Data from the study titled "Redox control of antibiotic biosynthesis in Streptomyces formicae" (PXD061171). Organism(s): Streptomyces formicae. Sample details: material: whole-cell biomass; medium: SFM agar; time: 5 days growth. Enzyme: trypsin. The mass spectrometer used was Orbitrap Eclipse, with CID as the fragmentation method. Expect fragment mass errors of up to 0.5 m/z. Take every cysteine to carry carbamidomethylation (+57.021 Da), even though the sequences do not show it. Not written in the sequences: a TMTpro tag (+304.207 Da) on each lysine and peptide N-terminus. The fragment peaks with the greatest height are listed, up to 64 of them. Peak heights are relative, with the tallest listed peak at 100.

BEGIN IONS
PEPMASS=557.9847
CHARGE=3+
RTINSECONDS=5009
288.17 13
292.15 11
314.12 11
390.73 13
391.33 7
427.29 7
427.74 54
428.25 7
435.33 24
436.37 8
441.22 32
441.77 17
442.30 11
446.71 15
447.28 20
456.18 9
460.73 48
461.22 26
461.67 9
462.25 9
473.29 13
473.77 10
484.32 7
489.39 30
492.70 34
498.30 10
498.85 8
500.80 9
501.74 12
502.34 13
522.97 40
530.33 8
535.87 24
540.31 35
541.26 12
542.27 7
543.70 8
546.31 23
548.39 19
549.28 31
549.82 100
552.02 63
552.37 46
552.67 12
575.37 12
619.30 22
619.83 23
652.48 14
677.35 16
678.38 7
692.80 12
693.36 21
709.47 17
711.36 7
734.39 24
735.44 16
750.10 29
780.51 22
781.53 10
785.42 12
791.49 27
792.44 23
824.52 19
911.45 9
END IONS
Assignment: IAYGATGGELFLR (prob. 99%)
Mods: only the fixed ones
Precursor error: +0.4 ppm
Matched intensity: 32%
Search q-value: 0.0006
Species: Streptomyces formicae
Observed mass: 1670.932 Da
Peptide ends: one end was not made by the enzyme
Residues the ladder does not order: I1-A2, L12-R13
Identified fragments: 288.17 (y2), 435.33 (y3), 548.39 (y4), 677.35 (y5), 734.39 (y6), 791.49 (y7), 446.71 (y8++), 489.39 (b2), 652.48 (b3), 709.47 (b4), 780.51 (b5), 441.22 (b6++), 498.30 (b8++), 530.33 (y4-H2O), 460.73 (b7-H2O++), 552.02 (prec-H2O+++), 436.37 (y3 iso1), 678.38 (y5 iso1), 781.53 (b5 iso1)